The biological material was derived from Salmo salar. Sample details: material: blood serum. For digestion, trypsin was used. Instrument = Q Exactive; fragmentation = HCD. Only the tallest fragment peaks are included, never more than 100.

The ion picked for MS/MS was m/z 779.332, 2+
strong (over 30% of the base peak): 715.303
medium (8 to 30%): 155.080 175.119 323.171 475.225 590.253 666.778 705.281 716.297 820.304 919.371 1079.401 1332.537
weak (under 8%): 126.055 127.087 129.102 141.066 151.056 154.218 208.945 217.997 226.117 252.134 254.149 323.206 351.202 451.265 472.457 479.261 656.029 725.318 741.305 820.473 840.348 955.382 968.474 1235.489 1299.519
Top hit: AGPPGVC(cam)VDDDGNER, probability 99%
Mods: carbamidomethylation on C7
Molecular formula: C61H96N20O26S
Calculated monoisotopic mass: 1556.6525 Da
Bond coverage: 10 of 14
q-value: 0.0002
Protein match: von Willebrand factor (vwf, A0ABM3CDC4)
Protein's organism: Salmo salar
Stretches of unproven order: A1-G2, G5-V6, G12-E14
Marked peaks:
internal GP-CO: 127.087
internal GP: 155.080
y1: 175.119
b3: 226.117
internal GPP: 252.134
internal PGV: 254.149
b4: 323.171
internal PPGV: 351.202
a6: 451.265
y4: 475.225
b6: 479.261
y5: 590.253
y12++: 666.778
y6: 705.281
y13++: 715.303
y7: 820.304
y8: 919.371
y9: 1079.401
y11: 1235.489
y12: 1332.537